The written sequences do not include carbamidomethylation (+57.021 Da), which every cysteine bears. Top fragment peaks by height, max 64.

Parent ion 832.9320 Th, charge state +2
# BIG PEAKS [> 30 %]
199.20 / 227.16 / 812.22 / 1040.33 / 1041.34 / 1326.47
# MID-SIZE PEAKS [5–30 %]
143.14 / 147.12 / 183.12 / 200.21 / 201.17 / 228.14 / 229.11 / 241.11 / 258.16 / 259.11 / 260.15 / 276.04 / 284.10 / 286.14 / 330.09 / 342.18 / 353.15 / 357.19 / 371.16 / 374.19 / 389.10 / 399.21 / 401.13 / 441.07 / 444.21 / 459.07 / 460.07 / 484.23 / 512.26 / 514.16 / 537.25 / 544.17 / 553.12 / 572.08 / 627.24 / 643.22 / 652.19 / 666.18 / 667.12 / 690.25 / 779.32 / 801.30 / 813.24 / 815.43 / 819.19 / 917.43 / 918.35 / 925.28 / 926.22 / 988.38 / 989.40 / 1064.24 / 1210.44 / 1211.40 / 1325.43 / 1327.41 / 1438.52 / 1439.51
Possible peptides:
* ILLDGIDICDYNLK - firm, 99%
Elemental formula: C74H121N17O24S | Calculated monoisotopic mass: 1663.8491 Da | Precursor mass error: +0.2 ppm | Intensity explained: 44% | Cleavages seen: 12 of 13 | Measured neutral mass: 1663.849 Da | Residues the ladder does not order: none
Fragment assignments: 147.12 y1, 199.20 a2, 227.16 b2, 260.15 y2, 374.19 y3, 484.23 a5, 512.26 b5, 537.25 y4, 652.19 y5, 812.22 y6, 813.24 y6 iso1, 925.28 y7, 926.22 y7 iso1, 1040.33 y8, 1041.34 y8 iso1, 1210.44 y10, 1325.43 y11, 1438.52 y12

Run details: Taxonomy: Plasmodium berghei anka. The fragment scans are low resolution (about ±0.5 m/z).